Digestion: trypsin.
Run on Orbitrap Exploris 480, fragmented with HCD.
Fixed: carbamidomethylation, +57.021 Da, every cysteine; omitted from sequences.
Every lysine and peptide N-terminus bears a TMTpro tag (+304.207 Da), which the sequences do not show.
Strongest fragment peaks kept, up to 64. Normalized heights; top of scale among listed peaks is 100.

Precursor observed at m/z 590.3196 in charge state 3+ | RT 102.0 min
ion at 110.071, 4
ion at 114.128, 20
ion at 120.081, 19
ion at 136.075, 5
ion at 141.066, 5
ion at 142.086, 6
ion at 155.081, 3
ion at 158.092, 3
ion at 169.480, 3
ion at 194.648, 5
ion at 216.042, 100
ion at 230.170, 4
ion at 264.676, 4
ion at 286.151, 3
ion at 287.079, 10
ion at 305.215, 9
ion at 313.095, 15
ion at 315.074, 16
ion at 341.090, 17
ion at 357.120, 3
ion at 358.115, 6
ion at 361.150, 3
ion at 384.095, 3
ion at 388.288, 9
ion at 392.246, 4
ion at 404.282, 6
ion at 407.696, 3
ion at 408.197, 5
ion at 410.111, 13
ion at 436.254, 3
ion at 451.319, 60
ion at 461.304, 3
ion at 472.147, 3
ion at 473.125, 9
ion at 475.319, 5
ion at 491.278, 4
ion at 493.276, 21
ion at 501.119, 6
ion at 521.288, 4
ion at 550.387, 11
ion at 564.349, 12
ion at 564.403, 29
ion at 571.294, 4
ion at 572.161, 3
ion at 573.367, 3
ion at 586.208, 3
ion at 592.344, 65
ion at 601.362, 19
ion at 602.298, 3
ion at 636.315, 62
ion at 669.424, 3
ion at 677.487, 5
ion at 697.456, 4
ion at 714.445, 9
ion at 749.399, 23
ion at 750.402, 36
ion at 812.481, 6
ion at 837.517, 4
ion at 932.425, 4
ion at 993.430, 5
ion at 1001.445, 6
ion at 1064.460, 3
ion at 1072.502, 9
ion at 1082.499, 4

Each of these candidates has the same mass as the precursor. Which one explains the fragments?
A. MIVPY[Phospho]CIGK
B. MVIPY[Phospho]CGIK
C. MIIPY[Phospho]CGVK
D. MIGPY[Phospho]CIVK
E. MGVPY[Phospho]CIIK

Option E, MGVPY[Phospho]CIIK. b and y ions that find a matching peak: 2 for A, 3 for B, 3 for C, 3 for D and 8 for E.

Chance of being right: 99%
Assignments: 136.075 (imm(Y)), 216.042 (imm(Y(ph))), 305.215 (tag ion), 436.254 (b1), 451.319 (y1), 493.276 (b2), 501.119 (internal PY[Phospho]C), 564.349 (a3), 564.403 (y2), 592.344 (b3), 677.487 (y3), 837.517 (y4), 932.425 (b5)